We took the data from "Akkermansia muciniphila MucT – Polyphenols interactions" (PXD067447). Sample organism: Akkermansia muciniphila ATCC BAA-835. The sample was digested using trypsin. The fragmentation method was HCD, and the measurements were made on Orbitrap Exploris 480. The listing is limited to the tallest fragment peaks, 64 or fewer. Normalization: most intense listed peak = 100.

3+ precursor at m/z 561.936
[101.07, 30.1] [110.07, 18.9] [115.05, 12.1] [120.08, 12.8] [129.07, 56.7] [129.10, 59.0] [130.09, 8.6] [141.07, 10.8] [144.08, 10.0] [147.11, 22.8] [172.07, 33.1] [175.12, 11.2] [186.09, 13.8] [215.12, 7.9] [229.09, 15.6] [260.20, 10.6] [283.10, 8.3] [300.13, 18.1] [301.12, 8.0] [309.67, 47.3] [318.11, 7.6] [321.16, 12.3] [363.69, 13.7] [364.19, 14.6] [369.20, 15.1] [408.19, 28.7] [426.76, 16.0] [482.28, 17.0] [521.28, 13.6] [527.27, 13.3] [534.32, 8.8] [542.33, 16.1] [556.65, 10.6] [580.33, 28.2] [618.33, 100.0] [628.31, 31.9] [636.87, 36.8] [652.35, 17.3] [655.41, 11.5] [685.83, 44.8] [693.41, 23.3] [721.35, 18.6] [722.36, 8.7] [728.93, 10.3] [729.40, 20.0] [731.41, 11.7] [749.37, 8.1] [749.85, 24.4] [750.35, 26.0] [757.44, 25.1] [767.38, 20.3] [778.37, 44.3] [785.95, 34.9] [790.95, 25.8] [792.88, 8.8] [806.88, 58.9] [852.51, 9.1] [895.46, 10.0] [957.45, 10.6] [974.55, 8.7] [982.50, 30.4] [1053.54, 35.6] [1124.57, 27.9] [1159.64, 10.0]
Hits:
1) QC[Propionamide]QEAARAFGEFQK, 40%
Peak labels: y1 +K at 147.11; y8 at 982.50; y9 +A at 1053.54; y9^2 at 527.27; y10 +A at 1124.57; y13^2 +C[Propionamide]QE at 778.37; y1-H2O at 129.10; y1-NH3 at 130.09; a1 at 101.07; imm. F at 120.08